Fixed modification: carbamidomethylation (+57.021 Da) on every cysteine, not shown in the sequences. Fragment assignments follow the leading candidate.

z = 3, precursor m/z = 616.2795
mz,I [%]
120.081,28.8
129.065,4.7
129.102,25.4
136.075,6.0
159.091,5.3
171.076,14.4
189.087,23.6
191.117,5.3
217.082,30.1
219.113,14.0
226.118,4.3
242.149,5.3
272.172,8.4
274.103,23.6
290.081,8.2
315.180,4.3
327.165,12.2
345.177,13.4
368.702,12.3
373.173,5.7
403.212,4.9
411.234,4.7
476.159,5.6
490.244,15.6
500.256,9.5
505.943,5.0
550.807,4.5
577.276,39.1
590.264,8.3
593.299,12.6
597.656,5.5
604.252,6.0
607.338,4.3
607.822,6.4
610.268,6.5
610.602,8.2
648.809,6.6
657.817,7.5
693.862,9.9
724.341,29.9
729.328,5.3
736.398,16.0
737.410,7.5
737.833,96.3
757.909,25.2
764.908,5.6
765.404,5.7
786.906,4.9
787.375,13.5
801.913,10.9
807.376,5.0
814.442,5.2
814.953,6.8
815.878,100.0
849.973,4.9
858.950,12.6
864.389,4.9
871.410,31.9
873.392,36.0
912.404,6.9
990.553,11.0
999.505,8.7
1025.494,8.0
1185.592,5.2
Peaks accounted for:
272.172 y2 +PR
403.212 y3 +M
490.244 y4 +S
577.276 y5 +S
724.341 y6 +F
871.410 y7 +F
999.505 y8 +K
500.256 y8^2+
1185.592 y9 +W
593.299 y9^2+
657.817 y10^2+ +E
737.833 y11^2+ +C
787.375 y12^2+ +V
815.878 y13^2+ +G
873.392 y14^2+ +D
217.082 b2 +TD
274.103 b3 +G
373.173 b4 +V
648.809 y10-18^2+
729.328 y11-17^2+
864.389 y14-18^2+
189.087 a2
345.177 a4
610.602 p-17^3+
290.081 internal CE
315.180 internal WK
476.159 internal CEW
604.252 internal CEWK
120.081 imm. F
159.091 imm. W
Peptide call: TDGVCEWKFFSSMPR (prob. 99%)
Monoisotopic mass: 1845.8178 Da | Backbone bonds with an ion: 13 of 14

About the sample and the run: Experimental condition: run type: standard. MS/MS fragmentation: HCD. The sample consists of synthetic peptides.